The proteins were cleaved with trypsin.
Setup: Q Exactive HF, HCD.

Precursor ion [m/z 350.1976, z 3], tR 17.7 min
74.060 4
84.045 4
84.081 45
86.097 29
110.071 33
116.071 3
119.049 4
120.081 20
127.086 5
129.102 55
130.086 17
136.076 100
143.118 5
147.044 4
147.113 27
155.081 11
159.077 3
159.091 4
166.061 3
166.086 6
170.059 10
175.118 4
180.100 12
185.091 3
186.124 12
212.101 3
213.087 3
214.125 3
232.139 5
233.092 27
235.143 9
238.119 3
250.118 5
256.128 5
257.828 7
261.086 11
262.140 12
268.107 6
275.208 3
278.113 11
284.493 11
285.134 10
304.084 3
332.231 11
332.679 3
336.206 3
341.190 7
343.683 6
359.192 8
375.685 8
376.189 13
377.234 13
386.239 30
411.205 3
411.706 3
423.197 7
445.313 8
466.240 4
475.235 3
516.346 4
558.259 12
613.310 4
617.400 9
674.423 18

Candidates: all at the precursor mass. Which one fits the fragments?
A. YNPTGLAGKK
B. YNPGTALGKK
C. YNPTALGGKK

B
Per candidate, the matched b and y ions number 8 for A, 10 for B and 7 for C.

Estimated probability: 99%
Peaks accounted for: 147.113 is y1+ +K; 74.060 is y1++; 275.208 is y2+ +K; 332.231 is y3+ +G; 445.313 is y4+ +L; 516.346 is y5+ +A; 617.400 is y6+ +T; 674.423 is y7+ +G; 386.239 is y8++ +P; 257.828 is y8+++; 278.113 is b2+ +YN; 129.102 is y1-H2O+; 130.086 is y1-NH3+; 377.234 is y8-H2O++; 261.086 is b2-NH3+; 250.118 is a2+; 127.086 is internal-PG-CO; 155.081 is internal-PG; 159.077 is internal-GT; 186.124 is internal-GK; 212.101 is internal-NP; 238.119 is internal-PGT-H2O; 256.128 is internal-PGT; 84.081 is imm. K-NH3; 86.097 is imm. L/I; 136.076 is imm. Y